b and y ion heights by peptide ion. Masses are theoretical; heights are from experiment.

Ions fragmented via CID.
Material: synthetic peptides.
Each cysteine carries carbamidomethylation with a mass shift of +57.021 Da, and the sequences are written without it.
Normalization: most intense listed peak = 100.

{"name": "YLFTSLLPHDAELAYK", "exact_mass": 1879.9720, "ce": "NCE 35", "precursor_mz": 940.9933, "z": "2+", "peaks": [[310.176, 1, "y2"], [494.297, 2, "y4"], [525.271, 1, "b4"], [594.308, 2, "b10++"], [612.303, 2, "b5"], [678.862, 1, "y12++"], [694.377, 5, "y6"], [725.387, 7, "b6"], [729.385, 5, "y13++"], [786.409, 1, "b14++"], [802.920, 14, "y14++"], [809.404, 2, "y7"], [838.471, 9, "b7"], [859.462, 1, "y15++"], [946.463, 2, "y8"], [1043.516, 100, "y9"], [1156.600, 23, "y10"], [1187.609, 2, "b10"], [1269.684, 7, "y11"], [1356.716, 6, "y12"], [1387.689, 2, "b12"], [1457.763, 3, "y13"], [1500.773, 2, "b13"], [1571.810, 4, "b14"], [1734.874, 2, "b15"]]}

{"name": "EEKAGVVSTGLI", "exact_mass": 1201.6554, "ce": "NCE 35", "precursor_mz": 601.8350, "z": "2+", "peaks": [[245.186, 8, "y2"], [259.092, 2, "b2"], [302.207, 4, "y3"], [357.195, 4, "b7++"], [387.187, 3, "b3"], [400.711, 3, "b8++"], [403.255, 8, "y4"], [451.235, 2, "b9++"], [458.225, 10, "b4"], [472.792, 8, "y10++"], [479.746, 9, "b10++"], [490.287, 45, "y5"], [515.246, 5, "b5"], [536.288, 100, "b11++"], [537.314, 3, "y11++"], [589.356, 27, "y6"], [614.314, 10, "b6"], [688.424, 3, "y7"], [713.383, 15, "b7"], [745.445, 8, "y8"], [800.415, 6, "b8"], [816.483, 7, "y9"], [901.463, 8, "b9"], [944.578, 10, "y10"], [958.484, 8, "b10"], [1071.568, 12, "b11"], [1073.620, 2, "y11"]]}

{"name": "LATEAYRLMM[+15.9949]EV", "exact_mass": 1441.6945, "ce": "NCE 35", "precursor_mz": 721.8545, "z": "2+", "peaks": [[247.129, 2, "y2"], [286.176, 2, "b3"], [394.164, 19, "y3"], [486.256, 6, "b5"], [525.205, 11, "y4"], [579.270, 3, "y9++"], [598.794, 8, "b10++"], [629.794, 14, "y10++"], [638.289, 13, "y5"], [649.319, 20, "b6"], [663.315, 100, "b11++"], [665.312, 3, "y11++"], [794.390, 16, "y6"], [805.420, 21, "b7"], [918.504, 19, "b8"], [957.453, 17, "y7"], [1028.490, 9, "y8"], [1049.545, 42, "b9"], [1157.533, 3, "y9"], [1196.580, 22, "b10"], [1258.581, 3, "y10"], [1325.623, 3, "b11"]]}

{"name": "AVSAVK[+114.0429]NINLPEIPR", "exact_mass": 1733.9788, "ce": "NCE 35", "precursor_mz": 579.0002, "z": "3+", "peaks": [[171.113, 3, "b2"], [258.145, 4, "b3"], [272.172, 6, "y2"], [306.179, 55, "y5++"], [329.182, 6, "b4"], [362.721, 8, "y6++"], [385.256, 5, "y3"], [419.743, 4, "y7++"], [428.250, 15, "b5"], [449.261, 3, "b8++"], [476.285, 5, "y8++"], [506.283, 10, "b9++"], [514.298, 9, "y4"], [533.306, 11, "y9++"], [562.825, 60, "b10++"], [611.351, 100, "y5"], [654.375, 39, "y10++"], [670.388, 7, "b6"], [675.872, 1, "b12++"], [703.909, 23, "y11++"], [724.435, 12, "y6"], [732.414, 4, "b13++"], [739.428, 13, "y12++"], [780.941, 2, "b14++"], [782.944, 82, "y13++"], [784.431, 8, "b7"], [838.478, 10, "y7"], [897.515, 4, "b8"], [1011.558, 4, "b9"], [1124.642, 11, "b10"]]}

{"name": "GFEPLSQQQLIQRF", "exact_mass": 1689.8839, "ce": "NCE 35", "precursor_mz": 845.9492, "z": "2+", "peaks": [[322.187, 6, "y2"], [450.246, 20, "y3"], [544.277, 4, "b5"], [563.330, 20, "y4"], [574.315, 2, "y9++"], [631.309, 3, "b6"], [676.414, 10, "y5"], [679.383, 100, "y11++"], [743.904, 10, "y12++"], [759.367, 5, "b7"], [763.410, 49, "b13++"], [804.473, 11, "y6"], [817.438, 2, "y13++"], [887.426, 4, "b8"], [932.531, 10, "y7"], [1015.484, 5, "b9"], [1060.590, 7, "y8"], [1128.568, 11, "b10"], [1147.622, 16, "y9"], [1241.652, 17, "b11"], [1357.759, 8, "y11"], [1369.711, 7, "b12"]]}

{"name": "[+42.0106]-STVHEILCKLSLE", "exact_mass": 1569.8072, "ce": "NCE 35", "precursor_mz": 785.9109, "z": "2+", "peaks": [[261.145, 8, "y2"], [330.166, 8, "b3"], [348.177, 13, "y3"], [355.179, 8, "b6++"], [411.721, 2, "b7++"], [431.739, 3, "y7++"], [461.261, 8, "y4"], [467.225, 33, "b4"], [491.737, 5, "b8++"], [552.802, 6, "y9++"], [555.784, 25, "b9++"], [589.356, 25, "y5"], [596.267, 68, "b5"], [612.326, 34, "b10++"], [621.332, 55, "y10++"], [655.842, 56, "b11++"], [670.866, 3, "y11++"], [709.352, 100, "b6"], [712.384, 29, "b12++"], [721.390, 9, "y12++"], [749.386, 43, "y6"], [822.436, 93, "b7"], [862.470, 39, "y7"], [975.554, 32, "y8"], [982.466, 81, "b8"], [1104.597, 32, "y9"], [1110.561, 71, "b9"], [1223.645, 19, "b10"], [1241.656, 20, "y10"], [1310.677, 11, "b11"]]}

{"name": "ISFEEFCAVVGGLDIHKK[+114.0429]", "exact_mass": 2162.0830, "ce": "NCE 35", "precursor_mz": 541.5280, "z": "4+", "peaks": [[201.123, 2, "b2"], [213.803, 2, "y4+++"], [261.156, 3, "y1"], [320.200, 2, "y4++"], [360.877, 10, "y9+++"], [389.251, 4, "y2"], [393.900, 6, "y10+++"], [417.579, 3, "y11+++"], [434.256, 2, "y6++"], [462.767, 23, "y7++"], [470.922, 8, "y12+++"], [477.234, 3, "b4"], [491.277, 100, "y8++"], [519.945, 6, "y13+++"], [526.310, 8, "y3"], [590.346, 15, "y10++"], [606.277, 4, "b5"], [625.864, 23, "y11++"], [634.985, 2, "b17+++"], [639.394, 6, "y4"], [654.996, 7, "y16+++"], [684.007, 2, "y17+++"], [705.880, 12, "y12++"], [753.345, 5, "b6"], [754.421, 7, "y5"], [913.376, 3, "b7"], [984.413, 12, "b8"], [1083.482, 7, "b9"]]}

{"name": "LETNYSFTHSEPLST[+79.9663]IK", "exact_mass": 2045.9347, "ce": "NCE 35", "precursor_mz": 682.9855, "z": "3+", "peaks": [[243.134, 12, "b2"], [260.197, 4, "y2"], [344.182, 4, "b3"], [369.694, 5, "y6++"], [441.211, 4, "y3"], [458.225, 5, "b4"], [477.731, 2, "y8++"], [528.243, 3, "y4"], [546.260, 5, "y9++"], [547.251, 3, "b9++"], [590.767, 18, "b10++"], [596.784, 23, "y10++"], [621.288, 7, "b5"], [641.327, 4, "y5"], [655.288, 27, "b11++"], [670.318, 18, "y11++"], [703.815, 1, "b12++"], [708.320, 1, "b6"], [713.834, 18, "y12++"], [738.380, 14, "y6"], [760.357, 4, "b13++"], [795.366, 19, "y13++"], [803.873, 7, "b14++"], [852.387, 24, "y14++"], [855.388, 2, "b7"], [867.422, 2, "y7"], [894.380, 11, "b15++"], [902.911, 100, "y15++"], [950.922, 4, "b16++"], [954.454, 3, "y8"], [956.436, 2, "b8"], [967.433, 12, "y16++"], [1091.513, 2, "y9"], [1093.495, 1, "b9"], [1180.527, 2, "b10"]]}

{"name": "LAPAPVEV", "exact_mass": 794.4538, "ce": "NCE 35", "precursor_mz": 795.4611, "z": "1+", "peaks": [[443.250, 36, "y4"], [514.287, 1, "y5"], [549.340, 6, "b6"], [611.340, 100, "y6"], [678.382, 10, "b7"], [682.377, 1, "y7"]]}

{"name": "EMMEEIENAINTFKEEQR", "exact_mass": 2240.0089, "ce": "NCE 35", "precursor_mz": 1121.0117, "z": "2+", "peaks": [[392.131, 2, "b3"], [432.220, 15, "y3"], [521.173, 5, "b4"], [561.263, 23, "y4"], [618.323, 1, "y10++"], [650.216, 8, "b5"], [675.344, 5, "y11++"], [689.358, 28, "y5"], [739.865, 4, "y12++"], [763.300, 9, "b6"], [796.407, 12, "y13++"], [836.426, 33, "y6"], [840.884, 2, "b14++"], [860.929, 11, "y14++"], [892.343, 10, "b7"], [905.405, 1, "b15++"], [925.450, 16, "y15++"], [937.474, 37, "y7"], [990.970, 27, "y16++"], [1006.386, 4, "b8"], [1033.956, 10, "b17++"], [1051.517, 100, "y8"], [1056.490, 37, "y17++"], [1077.423, 34, "b9"], [1164.601, 53, "y9"], [1190.507, 9, "b10"], [1235.638, 41, "y10"], [1304.550, 4, "b11"], [1349.681, 58, "y11"], [1405.597, 4, "b12"], [1478.723, 60, "y12"], [1552.666, 1, "b13"], [1591.807, 17, "y13"], [1720.850, 6, "y14"], [1809.803, 6, "b15"], [1849.893, 3, "y15"], [1938.846, 11, "b16"]]}

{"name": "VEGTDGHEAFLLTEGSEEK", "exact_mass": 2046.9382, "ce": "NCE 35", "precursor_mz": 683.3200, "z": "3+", "peaks": [[229.118, 7, "b2"], [276.155, 5, "y2"], [387.187, 3, "b4"], [390.175, 7, "y7++"], [405.198, 4, "y3"], [446.717, 10, "y8++"], [448.691, 2, "b9++"], [492.230, 10, "y4"], [502.214, 2, "b5"], [503.259, 4, "y9++"], [522.225, 5, "b10++"], [549.251, 52, "y5"], [576.793, 7, "y10++"], [578.767, 37, "b11++"], [612.311, 2, "y11++"], [635.309, 57, "b12++"], [678.294, 4, "y6"], [750.354, 33, "b14++"], [773.873, 3, "y14++"], [779.342, 100, "y7"], [822.381, 11, "b16++"], [831.386, 3, "y15++"], [881.910, 2, "y16++"], [886.902, 8, "b17++"], [892.426, 38, "y8"], [896.374, 4, "b9"], [910.421, 80, "y17++"], [951.424, 16, "b18++"], [974.942, 9, "y18++"], [1005.510, 7, "y9"], [1043.443, 11, "b10"], [1152.578, 2, "y10"], [1156.527, 18, "b11"], [1269.611, 5, "b12"]]}